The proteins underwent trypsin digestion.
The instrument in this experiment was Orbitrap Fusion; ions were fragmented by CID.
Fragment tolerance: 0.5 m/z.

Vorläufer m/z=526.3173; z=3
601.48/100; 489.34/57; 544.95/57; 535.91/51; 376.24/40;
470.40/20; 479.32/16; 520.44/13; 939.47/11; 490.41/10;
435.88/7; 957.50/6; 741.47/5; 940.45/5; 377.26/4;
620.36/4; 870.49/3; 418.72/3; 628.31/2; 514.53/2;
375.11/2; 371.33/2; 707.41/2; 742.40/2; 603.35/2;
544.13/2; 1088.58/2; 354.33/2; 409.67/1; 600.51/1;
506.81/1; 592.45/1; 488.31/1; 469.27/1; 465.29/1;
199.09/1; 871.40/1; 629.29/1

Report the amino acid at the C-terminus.
Lysine (K).

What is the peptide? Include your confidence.
(+229.16)-VADLIESMLK(+229.16)
Chance of being right: 0.99
Other contenders: none in contention

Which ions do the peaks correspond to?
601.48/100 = b9^2+; 489.34/57 = y2; 544.95/57 = b8^2+; 535.91/51 = b8-H2O^2+; 376.24/40 = y1;
470.40/20 = b7-H2O^2+; 479.32/16 = b7^2+; 520.44/13 = precursor-H2O^3+; 939.47/11 = b7-H2O; 490.41/10 = y2 isotope;
435.88/7 = b6^2+; 957.50/6 = b7; 741.47/5 = b5; 940.45/5 = b7-H2O isotope; 377.26/4 = y1 isotope;
620.36/4 = y3; 870.49/3 = b6; 418.72/3 = y5^2+; 628.31/2 = b4; 514.53/2 = unassigned;
375.11/2 = unassigned; 371.33/2 = b5^2+; 707.41/2 = y4; 742.40/2 = b5 isotope; 603.35/2 = unassigned;
544.13/2 = unassigned; 1088.58/2 = b8; 354.33/2 = unassigned; 409.67/1 = unassigned; 600.51/1 = unassigned;
506.81/1 = unassigned; 592.45/1 = unassigned; 488.31/1 = unassigned; 469.27/1 = unassigned; 465.29/1 = unassigned;
199.09/1 = unassigned; 871.40/1 = b6 isotope; 629.29/1 = b4 isotope

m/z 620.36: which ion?
m/z 620.36 is y3: the last 3 residues (MLK), charge 1+.

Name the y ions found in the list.
y1, y2, y3, y4 and y5.

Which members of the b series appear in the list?
b4, b5, b6, b7, b8 and b9.

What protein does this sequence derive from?
L-lactate dehydrogenase B chain (LDHB, P07195), residues 257 to 266.